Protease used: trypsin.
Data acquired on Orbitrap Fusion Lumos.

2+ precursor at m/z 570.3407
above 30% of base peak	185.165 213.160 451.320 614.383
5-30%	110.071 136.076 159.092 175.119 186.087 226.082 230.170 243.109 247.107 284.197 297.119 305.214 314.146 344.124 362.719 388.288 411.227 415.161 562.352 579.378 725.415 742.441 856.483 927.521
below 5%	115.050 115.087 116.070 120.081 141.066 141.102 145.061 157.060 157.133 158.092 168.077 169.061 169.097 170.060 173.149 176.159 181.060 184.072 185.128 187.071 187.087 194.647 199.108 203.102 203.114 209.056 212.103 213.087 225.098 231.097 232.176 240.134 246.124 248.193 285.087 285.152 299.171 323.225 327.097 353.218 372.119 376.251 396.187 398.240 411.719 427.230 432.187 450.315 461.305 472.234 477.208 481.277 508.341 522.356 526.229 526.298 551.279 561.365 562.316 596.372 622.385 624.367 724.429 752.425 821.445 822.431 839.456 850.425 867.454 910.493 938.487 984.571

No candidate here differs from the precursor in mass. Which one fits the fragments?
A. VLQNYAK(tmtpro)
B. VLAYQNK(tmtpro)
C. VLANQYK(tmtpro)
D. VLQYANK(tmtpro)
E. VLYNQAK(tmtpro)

Answer: C
Looking at matched b and y ions, we get 4 for A, 5 for B, 9 for C, 3 for D and 4 for E.

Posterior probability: 95%
Labelled peaks:
451.320	y1
614.383	y2
742.441	y3
856.483	y4
927.521	y5
213.160	b2
284.197	b3
398.240	b4
526.298	b5
596.372	y2-H2O
724.429	y3-H2O
725.415	y3-NH3
839.456	y4-NH3
910.493	y5-NH3
185.165	a2
157.133	internal LA-CO
158.092	internal AN-CO
185.128	internal LA
186.087	internal AN
243.109	internal NQ
299.171	internal LAN
314.146	internal ANQ
427.230	internal LANQ
477.208	internal ANQY
136.076	imm Y
305.214	cleaved tag